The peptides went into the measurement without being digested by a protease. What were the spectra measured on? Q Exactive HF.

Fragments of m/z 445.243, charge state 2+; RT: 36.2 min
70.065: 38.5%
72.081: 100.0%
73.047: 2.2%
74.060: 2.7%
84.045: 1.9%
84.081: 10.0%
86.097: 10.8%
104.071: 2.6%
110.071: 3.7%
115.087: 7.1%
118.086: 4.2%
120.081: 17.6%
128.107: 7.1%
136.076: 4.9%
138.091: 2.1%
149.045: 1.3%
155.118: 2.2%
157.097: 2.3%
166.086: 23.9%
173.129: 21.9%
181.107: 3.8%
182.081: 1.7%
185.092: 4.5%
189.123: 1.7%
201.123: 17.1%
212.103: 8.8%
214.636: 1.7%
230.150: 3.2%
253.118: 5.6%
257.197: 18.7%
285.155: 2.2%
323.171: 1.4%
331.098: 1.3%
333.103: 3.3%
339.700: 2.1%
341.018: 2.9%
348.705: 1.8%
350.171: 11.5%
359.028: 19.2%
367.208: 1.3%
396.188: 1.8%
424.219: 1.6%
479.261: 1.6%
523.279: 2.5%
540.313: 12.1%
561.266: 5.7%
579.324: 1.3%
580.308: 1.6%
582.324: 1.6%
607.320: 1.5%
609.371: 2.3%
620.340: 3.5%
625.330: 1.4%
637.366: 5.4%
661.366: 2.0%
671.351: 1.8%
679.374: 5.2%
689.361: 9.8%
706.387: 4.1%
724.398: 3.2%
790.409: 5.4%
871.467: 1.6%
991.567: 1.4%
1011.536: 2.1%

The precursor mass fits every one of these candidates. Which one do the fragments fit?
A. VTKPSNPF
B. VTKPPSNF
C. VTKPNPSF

VTKPNPSF, listed as C.

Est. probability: 0.99
Fragment ions:
72.08,Imm-V
70.07,Imm-P
166.09,y1
173.13,a2
120.08,Imm-F
201.12,b2
540.31,b5
350.17,y3
84.08,Imm-K-NH3
689.36,y6
212.10,int(PN)
561.27,y5
253.12,y2
637.37,b6
790.41,y7
185.09,int(PS)
706.39,b7-H2O
620.34,b6-NH3
724.40,b7
230.15,int(TK)
74.06,Imm-T
157.10,int(PS-CO)
609.37,a6
671.35,y6-H2O
396.19,int(PNPS)